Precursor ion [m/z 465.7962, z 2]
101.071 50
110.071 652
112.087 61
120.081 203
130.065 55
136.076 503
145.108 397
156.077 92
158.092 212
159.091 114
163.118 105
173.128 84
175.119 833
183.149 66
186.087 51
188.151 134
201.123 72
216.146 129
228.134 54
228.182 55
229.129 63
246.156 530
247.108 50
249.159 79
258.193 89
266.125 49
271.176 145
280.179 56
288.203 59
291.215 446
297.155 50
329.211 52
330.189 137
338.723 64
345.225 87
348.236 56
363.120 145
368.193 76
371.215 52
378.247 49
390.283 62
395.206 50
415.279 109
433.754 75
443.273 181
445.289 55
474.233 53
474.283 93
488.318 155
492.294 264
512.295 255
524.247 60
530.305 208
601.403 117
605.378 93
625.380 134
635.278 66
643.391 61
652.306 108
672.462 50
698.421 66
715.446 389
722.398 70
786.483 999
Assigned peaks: {"175.119": "y1 +R", "288.203": "y2 +L", "488.318": "y4 +SL", "601.403": "y5 +L", "715.446": "y6 +N", "216.146": "b1 +[iTRAQ4plex]-A", "330.189": "b2 +N", "443.273": "b3 +L", "530.305": "b4 +S", "643.391": "b5 +L", "158.092": "y1-NH3", "271.176": "y2-NH3", "698.421": "y6-NH3", "512.295": "b4-H2O", "625.380": "b5-H2O", "188.151": "a1", "415.279": "a3", "112.087": "immonium R-NH3", "145.108": "cleaved tag"}
Best match: [iTRAQ4plex]-ANLSLLR - 99%
Theoretical neutral mass: 929.5780 Da
Explained intensity: 38%
Cleavages seen: 6 of 6
Protein match: Splicing factor, proline- and glutamine-rich (Sfpq, Q8VIJ6)
Precursor neutral mass: 929.578 Da
Order not fixed by the main ion series: none

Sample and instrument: The material is from Mus musculus. Digestion enzyme: trypsin. MS instrument: Q Exactive.